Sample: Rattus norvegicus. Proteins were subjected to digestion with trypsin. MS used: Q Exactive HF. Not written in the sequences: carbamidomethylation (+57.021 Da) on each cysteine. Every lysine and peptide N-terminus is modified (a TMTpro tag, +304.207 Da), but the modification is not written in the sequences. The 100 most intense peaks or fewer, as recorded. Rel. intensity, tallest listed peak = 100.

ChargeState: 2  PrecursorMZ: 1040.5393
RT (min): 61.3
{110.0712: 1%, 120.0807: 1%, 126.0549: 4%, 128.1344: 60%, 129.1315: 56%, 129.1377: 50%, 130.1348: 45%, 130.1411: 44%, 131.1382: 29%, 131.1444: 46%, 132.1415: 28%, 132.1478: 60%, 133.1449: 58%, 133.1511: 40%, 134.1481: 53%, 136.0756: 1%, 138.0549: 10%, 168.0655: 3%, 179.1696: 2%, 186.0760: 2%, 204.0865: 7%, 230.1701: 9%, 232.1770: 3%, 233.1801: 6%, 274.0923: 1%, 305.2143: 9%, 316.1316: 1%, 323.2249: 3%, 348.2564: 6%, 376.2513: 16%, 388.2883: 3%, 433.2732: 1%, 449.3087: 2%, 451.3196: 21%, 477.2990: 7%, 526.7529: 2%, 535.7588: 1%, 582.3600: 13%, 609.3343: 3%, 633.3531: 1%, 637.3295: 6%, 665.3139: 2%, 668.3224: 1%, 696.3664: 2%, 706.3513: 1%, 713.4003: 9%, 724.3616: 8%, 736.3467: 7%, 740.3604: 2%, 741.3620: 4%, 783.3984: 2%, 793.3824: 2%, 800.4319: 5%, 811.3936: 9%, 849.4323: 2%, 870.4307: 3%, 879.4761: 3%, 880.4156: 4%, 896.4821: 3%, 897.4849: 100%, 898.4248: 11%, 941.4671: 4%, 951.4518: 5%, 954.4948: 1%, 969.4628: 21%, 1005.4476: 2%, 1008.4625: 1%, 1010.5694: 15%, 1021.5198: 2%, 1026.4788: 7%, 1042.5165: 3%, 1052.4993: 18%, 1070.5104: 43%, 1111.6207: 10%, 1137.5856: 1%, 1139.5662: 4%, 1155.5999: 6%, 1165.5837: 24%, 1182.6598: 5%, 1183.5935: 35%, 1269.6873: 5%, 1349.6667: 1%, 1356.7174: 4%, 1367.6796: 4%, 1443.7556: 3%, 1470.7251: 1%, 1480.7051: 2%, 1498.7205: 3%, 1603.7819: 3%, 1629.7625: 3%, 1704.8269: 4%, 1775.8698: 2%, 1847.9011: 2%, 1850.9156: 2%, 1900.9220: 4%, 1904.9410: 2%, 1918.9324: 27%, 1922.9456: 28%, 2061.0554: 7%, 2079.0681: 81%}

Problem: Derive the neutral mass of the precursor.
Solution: A neutral mass of 2079.064 Da follows from (m/z − 1.00728) × 2.

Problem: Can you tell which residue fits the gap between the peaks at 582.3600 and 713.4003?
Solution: With a residue mass of 131.0405, methionine (M) matches the gap of 131.0403.

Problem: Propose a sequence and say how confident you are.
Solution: ATCSSSATLPSMMK
Est. probability: 99%

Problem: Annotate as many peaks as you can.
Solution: [(451.3196, "y(1)"), (582.3600, "y(2)"), (713.4003, "y(3)"), (800.4319, "y(4)"), (897.4849, "y(5)"), (1010.5694, "y(6)"), (1111.6207, "y(7)"), (1182.6598, "y(8)"), (1269.6873, "y(9)"), (1356.7174, "y(10)"), (1443.7556, "y(11)"), (1603.7819, "y(12)"), (1704.8269, "y(13)"), (376.2513, "b(1)"), (477.2990, "b(2)"), (637.3295, "b(3)"), (724.3616, "b(4)"), (811.3936, "b(5)"), (898.4248, "b(6)"), (969.4628, "b(7)"), (1070.5104, "b(8)"), (1183.5935, "b(9)"), (1367.6796, "b(11)"), (1498.7205, "b(12)"), (1629.7625, "b(13)"), (783.3984, "y(4)-NH3"), (879.4761, "y(5)-H2O"), (706.3513, "b(4)-H2O"), (793.3824, "b(5)-H2O"), (880.4156, "b(6)-H2O"), (951.4518, "b(7)-H2O"), (1052.4993, "b(8)-H2O"), (1165.5837, "b(9)-H2O"), (1349.6667, "b(11)-H2O"), (1480.7051, "b(12)-H2O"), (348.2564, "a(1)"), (449.3087, "a(2)"), (609.3343, "a(3)"), (696.3664, "a(4)"), (870.4307, "a(6)"), (941.4671, "a(7)"), (1042.5165, "a(8)"), (1155.5999, "a(9)"), (1470.7251, "a(12)"), (316.1316, "int PSM"), (305.2143, "whole tag"), (128.1344, "reporter ion"), (129.1315, "reporter ion"), (129.1377, "reporter ion"), (130.1348, "reporter ion"), (130.1411, "reporter ion"), (131.1382, "reporter ion"), (131.1444, "reporter ion"), (132.1415, "reporter ion"), (132.1478, "reporter ion"), (133.1449, "reporter ion"), (133.1511, "reporter ion"), (134.1481, "reporter ion")]

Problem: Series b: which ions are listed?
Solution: b1, b2, b3, b4, b5, b6, b7, b8, b9, b11, b12 and b13.